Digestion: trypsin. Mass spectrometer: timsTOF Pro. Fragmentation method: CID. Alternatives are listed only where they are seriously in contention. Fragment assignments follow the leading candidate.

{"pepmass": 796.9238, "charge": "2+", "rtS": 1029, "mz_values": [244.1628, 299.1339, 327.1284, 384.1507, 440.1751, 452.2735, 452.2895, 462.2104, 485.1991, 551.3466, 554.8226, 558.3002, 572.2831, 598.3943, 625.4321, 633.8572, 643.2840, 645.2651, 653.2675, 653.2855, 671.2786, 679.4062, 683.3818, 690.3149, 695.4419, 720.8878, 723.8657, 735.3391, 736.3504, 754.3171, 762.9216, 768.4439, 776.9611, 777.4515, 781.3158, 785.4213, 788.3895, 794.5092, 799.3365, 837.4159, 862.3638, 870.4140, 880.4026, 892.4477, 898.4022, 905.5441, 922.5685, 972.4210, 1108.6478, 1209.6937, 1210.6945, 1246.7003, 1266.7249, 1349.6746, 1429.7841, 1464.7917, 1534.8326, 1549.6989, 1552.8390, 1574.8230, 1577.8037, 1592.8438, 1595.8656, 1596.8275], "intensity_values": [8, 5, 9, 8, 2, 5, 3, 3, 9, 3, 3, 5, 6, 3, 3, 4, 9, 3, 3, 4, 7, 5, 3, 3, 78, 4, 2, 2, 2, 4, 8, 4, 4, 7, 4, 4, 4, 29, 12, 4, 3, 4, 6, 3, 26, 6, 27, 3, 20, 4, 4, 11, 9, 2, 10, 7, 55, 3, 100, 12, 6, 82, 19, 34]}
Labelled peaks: 244.1628 = y2; 299.1339 = a2; 327.1284 = b2; 384.1507 = b3; 485.1991 = b4; 554.8226 = y10++; 598.3943 = y6; 633.8572 = y12++; 643.2840 = a5; 653.2675 = b5-H2O; 671.2786 = b5; 695.4419 = y7; 781.3158 = b6-H2O; 794.5092 = y8; 799.3365 = b6; 870.4140 = a7; 880.4026 = b7-H2O; 898.4022 = b7; 905.5441 = y9-NH3; 922.5685 = y9; 1108.6478 = y10; 1209.6937 = y11; 1210.6945 = y11 13C; 1266.7249 = y12; 1349.6746 = b12; 1429.7841 = y13; 1592.8438 = precursor
Match: YYGTWQVPGIALPK
Match confidence: 99%
Formula: C78H113N17O19; Calculated mass: 1591.8399 Da; Share of listed intensity explained: 53%; Cleavages seen: 9 of 13; Precursor neutral mass: 1591.833 Da; Specificity: one end was not made by the enzyme; Residues whose order the peaks leave open: G9-L12, P13-K14